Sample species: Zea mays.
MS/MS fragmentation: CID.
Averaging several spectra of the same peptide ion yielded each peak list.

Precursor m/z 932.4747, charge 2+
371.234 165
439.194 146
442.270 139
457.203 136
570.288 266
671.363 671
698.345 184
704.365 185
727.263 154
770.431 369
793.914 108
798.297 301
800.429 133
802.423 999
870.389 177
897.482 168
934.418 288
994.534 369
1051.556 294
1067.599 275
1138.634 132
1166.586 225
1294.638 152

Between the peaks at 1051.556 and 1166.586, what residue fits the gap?
The observed gap, 115.030, agrees with the residue mass of aspartate (D), 115.027.

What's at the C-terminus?
Residue: arginine (R).

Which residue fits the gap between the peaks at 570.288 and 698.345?
The interval measures 128.057 and matches glutamine (Q), residue mass 128.059.

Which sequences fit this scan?
EMPVLQDGPPPGGFAPVR, 0.99

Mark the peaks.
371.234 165 y_3
439.194 146 b_4-18
442.270 139 y_4
457.203 136 b_4
570.288 266 b_5
671.363 671 unassigned
698.345 184 b_6
704.365 185 y_14^2
727.263 154 unassigned
770.431 369 unassigned
793.914 108 y_16-17^2
798.297 301 unassigned
800.429 133 y_8
802.423 999 y_16^2
870.389 177 b_8
897.482 168 y_9
934.418 288 unassigned
994.534 369 y_10
1051.556 294 y_11
1067.599 275 unassigned
1138.634 132 unassigned
1166.586 225 y_12
1294.638 152 y_13